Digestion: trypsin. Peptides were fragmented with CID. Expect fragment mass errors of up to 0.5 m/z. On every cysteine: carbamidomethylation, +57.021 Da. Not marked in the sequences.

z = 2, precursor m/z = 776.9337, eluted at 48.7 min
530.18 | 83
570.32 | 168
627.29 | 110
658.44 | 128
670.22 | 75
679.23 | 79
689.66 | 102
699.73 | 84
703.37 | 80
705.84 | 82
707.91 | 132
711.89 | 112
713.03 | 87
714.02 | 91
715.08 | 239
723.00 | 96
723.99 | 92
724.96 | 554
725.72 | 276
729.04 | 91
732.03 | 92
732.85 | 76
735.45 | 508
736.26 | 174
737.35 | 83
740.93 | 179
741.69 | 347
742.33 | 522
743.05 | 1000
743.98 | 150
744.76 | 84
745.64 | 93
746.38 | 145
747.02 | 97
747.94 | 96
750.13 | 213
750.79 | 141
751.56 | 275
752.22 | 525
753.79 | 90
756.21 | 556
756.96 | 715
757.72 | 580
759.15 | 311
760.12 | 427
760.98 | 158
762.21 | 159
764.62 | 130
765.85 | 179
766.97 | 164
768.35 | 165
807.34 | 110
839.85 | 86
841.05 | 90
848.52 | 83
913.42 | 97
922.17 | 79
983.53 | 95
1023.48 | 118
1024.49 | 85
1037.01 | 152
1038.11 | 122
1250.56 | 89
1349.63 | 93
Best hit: no reliable match